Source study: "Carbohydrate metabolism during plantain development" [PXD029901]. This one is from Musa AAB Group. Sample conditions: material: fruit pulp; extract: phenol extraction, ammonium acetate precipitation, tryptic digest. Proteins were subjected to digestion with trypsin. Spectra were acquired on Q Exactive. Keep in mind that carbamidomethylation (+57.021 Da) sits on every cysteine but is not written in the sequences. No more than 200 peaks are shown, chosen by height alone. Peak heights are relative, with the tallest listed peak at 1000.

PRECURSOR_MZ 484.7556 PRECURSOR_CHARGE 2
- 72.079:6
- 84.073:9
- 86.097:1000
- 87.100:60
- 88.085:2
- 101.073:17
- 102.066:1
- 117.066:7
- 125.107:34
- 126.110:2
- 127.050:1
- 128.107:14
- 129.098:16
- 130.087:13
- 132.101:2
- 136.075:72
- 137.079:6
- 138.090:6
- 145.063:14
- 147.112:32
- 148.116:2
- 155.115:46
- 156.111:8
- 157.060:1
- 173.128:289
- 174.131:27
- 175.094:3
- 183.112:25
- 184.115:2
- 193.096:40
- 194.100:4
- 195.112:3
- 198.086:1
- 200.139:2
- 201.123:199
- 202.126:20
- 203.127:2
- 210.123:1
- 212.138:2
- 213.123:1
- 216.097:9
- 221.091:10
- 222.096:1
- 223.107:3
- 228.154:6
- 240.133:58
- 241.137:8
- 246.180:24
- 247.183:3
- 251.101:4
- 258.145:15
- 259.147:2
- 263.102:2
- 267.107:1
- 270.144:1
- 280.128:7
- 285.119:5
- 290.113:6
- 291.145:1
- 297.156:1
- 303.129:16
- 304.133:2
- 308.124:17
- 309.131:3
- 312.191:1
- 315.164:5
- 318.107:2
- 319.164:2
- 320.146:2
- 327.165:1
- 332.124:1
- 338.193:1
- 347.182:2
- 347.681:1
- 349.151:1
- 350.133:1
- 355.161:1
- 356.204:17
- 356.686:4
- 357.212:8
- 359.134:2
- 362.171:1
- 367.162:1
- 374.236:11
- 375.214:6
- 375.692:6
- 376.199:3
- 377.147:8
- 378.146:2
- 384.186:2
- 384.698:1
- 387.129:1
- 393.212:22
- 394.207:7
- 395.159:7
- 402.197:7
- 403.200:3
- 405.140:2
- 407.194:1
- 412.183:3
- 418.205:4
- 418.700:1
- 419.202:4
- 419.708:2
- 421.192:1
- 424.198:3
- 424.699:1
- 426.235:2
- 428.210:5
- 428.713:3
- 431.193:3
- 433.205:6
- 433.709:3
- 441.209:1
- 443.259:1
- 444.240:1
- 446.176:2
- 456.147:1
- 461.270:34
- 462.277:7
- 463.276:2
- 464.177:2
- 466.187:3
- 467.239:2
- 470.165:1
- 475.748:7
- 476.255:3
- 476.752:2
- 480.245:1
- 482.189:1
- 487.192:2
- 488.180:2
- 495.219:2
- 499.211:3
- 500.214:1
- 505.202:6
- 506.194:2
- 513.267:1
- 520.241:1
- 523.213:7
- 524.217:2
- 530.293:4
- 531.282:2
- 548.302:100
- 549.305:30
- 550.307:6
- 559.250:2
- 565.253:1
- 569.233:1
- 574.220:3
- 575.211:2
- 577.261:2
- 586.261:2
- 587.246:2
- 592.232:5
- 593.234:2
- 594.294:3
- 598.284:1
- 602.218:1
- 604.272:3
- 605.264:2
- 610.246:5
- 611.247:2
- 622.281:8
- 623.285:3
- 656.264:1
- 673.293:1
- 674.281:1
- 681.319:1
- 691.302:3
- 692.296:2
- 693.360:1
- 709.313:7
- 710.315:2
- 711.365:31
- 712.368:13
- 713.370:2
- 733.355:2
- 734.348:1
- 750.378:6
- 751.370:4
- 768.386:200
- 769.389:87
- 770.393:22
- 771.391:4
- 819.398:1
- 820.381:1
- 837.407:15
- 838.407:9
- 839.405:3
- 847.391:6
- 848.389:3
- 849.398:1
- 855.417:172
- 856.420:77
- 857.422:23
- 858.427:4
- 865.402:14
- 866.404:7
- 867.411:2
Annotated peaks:
- y1 +K, 147.112
- y2 +V, 246.180
- y3 +Q, 374.236
- y4 +S, 461.270
- y5 +S, 548.302
- y6 +Y, 711.365
- y7 +G, 768.386
- y7++, 384.698
- y8 +S, 855.417
- y8++, 428.210
- b2 +LS, 201.123
- b3 +G, 258.145
- y1-NH3, 130.087
- y3-NH3, 357.212
- y4-H2O, 443.259
- y4-NH3, 444.240
- y5-H2O, 530.293
- y6-H2O, 693.360
- y6-H2O++, 347.182
- y7-H2O, 750.378
- y7-H2O++, 375.692
- y8-H2O, 837.407
- b2-H2O, 183.112
- b3-H2O, 240.133
- b6-H2O, 577.261
- a2, 173.128
- precursor-H2O++, 475.748
- int GY-CO, 193.096
- int SQ-H2O, 198.086
- int SQ, 216.097
- int GY, 221.091
- int YS-CO, 223.107
- int YS, 251.101
- int SSQ-H2O, 285.119
- int SGY-H2O, 290.113
- int SQV-H2O, 297.156
- int SSQ, 303.129
- int SGY, 308.124
- int SQV, 315.164
- int SSQV, 402.197
- immonium V, 72.079
- immonium L/I, 86.097
- immonium Y, 136.075
- immonium L/I M+1, 87.100
- immonium Y M+1, 137.079
- y1 M+1, 148.116
- a2 M+1, 174.131
- b2-H2O M+1, 184.115
- int GY-CO M+1, 194.100
- b2 M+1, 202.126
- b2 M+2, 203.127
- int GY M+1, 222.096
- b3-H2O M+1, 241.137
- y2 M+1, 247.183
- b3 M+1, 259.147
- int SSQ M+1, 304.133
- int SGY M+1, 309.131
- y6-H2O++ M+1, 347.681
- int SSQV M+1, 403.200
- y8++ M+1, 428.713
- y4 M+1, 462.277
- y4 M+2, 463.276
- y5 M+1, 549.305
- y5 M+2, 550.307
- y6 M+1, 712.368
- y6 M+2, 713.370
- y7 M+1, 769.389
- y7 M+2, 770.393
- y7 M+3, 771.391
- y8-H2O M+1, 838.407
- y8-H2O M+2, 839.405
- y8 M+1, 856.420
- y8 M+2, 857.422
- y8 M+3, 858.427
Match: LSGYSSQVK
Posterior probability: 0.99
Other possibilities: -
Calculated monoisotopic mass: 967.4975 Da
Mass error: -0.8 ppm
Matched intensity: 85%
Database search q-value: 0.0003